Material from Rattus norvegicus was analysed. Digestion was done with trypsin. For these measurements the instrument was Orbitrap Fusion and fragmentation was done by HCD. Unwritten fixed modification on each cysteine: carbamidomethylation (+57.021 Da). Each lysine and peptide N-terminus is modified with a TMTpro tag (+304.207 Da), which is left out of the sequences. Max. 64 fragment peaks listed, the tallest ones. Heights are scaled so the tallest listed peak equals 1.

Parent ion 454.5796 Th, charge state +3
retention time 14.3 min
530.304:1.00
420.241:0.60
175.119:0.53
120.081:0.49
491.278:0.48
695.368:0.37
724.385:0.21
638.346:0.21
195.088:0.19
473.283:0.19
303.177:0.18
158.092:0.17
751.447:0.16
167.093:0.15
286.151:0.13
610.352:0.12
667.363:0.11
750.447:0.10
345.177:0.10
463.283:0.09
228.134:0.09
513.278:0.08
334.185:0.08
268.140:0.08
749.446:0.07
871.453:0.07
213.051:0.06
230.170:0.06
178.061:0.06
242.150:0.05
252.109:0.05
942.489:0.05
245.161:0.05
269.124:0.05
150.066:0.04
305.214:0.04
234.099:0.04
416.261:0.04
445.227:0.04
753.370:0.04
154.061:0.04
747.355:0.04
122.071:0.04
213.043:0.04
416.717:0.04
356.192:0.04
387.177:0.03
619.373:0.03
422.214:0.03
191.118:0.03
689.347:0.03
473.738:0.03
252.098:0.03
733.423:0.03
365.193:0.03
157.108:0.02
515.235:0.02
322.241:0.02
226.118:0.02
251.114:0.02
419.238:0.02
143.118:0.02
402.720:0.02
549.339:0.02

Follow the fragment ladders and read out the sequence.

Precursor at m/z 454.5796 and 3+, hence neutral mass 1360.717 Da.

y ions in order from the C-terminus, measured from water plus a proton (19.018):
y1 175.119: +156.101 = R
y2 303.177: +128.058 = Q
y3 416.261: +113.084 = L/I
y4 473.283: +57.022 = G
y5 530.304: +57.021 = G
y6 667.363: +137.059 = H
y7 724.385: +57.022 = G
y8 871.453: +147.068 = F
y9 942.489: +71.036 = A
The whole peptide (MH+) lies 419.24 above the last y ion, matching D with the terminal +304.21

b series, N-terminal residue first, counted from a proton (1.007):
b1 420.241: +419.234 = D with the terminal +304.21
b2 491.278: +71.037 = A
b3 638.346: +147.068 = F
b4 695.368: +57.022 = G

The peptide in the match is DAFGHGGLQR, at 1360.717 Da by calculation. The mass differences alone cannot distinguish L from I.

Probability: 0.99
Annotation: y1 (175.12) | y2 (303.18) | y3 (416.26) | y4 (473.28) | y5 (530.30) | y6 (667.36) | y6^2 (334.19) | y7 (724.39) | y8 (871.45) | y9 (942.49) | b1 (420.24) | b2 (491.28) | b3 (638.35) | b4 (695.37) | b5^2 (416.72) | b6^2 (445.23) | b7^2 (473.74) | y1-H2O (157.11) | y1-NH3 (158.09) | y2-NH3 (286.15) | y5-NH3 (513.28) | a2 (463.28) | a3 (610.35) | int(GH-CO) (167.09) | int(GH) (195.09) | int(GGL) (228.13) | int(LQ) (242.15) | int(GHG) (252.11) | int(GGLQ) (356.19) | int(HGGL) (365.19) | imm. F (120.08) | cleaved tag (305.21)